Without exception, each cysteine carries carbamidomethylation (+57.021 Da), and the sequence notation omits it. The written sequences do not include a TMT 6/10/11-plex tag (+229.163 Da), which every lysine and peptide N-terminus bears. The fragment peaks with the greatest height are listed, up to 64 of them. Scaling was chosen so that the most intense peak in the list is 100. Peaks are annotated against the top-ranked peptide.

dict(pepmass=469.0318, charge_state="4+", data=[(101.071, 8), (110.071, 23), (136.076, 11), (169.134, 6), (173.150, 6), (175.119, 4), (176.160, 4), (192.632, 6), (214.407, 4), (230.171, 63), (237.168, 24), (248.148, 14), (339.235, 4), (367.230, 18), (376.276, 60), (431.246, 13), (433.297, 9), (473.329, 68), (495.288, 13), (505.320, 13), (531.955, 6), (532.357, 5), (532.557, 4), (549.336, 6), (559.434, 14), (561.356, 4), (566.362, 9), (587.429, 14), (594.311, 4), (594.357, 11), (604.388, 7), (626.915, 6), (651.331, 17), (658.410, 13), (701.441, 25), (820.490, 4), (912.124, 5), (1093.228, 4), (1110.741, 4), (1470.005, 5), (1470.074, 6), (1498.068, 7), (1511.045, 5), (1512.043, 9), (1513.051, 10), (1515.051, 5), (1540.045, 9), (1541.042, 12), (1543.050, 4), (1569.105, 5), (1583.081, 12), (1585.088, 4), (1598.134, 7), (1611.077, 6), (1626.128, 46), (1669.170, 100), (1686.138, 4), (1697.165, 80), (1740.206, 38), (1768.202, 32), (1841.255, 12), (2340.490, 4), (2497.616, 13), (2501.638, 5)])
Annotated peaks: Imm-Q 101.071, Imm-H 110.071, whole tag 230.171, b2²⁺ 248.148, a1 339.235, b1 367.230, y1 376.276, b2 495.288, y2 505.320, a3 566.362, b3 594.357, y3 604.388, y4 701.441, y5-H2O 820.490
Top candidate: HQVIQTVHPVEK (0.99)
Formula: C79[13C]8H143N21[15N]2O22
Theoretical neutral mass: 1872.0987 Da
Mass error: -0.3 ppm
Bonds covered: 7 of 11
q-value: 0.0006
Source protein: Activity-dependent neuroprotector homeobox protein (ADNP, Q9H2P0)
Taxon: Homo sapiens
Measured neutral mass: 1872.098 Da

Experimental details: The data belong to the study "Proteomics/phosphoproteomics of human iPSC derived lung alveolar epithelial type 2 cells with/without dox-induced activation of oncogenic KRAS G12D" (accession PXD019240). The sample comes from Homo sapiens. Recorded for this sample: strain: iPSC line with NKX2-1 GFP and SFTPC tdTomato reporters; material: iPSC-derived alveolar epithelial type 2 cells; genotype: doxycycline-inducible KRAS G12D in AAVS1; extract: whole proteome; tmt mix: doxycycline vs vehicle. Protease used: trypsin. Data acquired on Q Exactive HF-X. Fragments with a clear isotope pattern were recalculated as singly charged ions.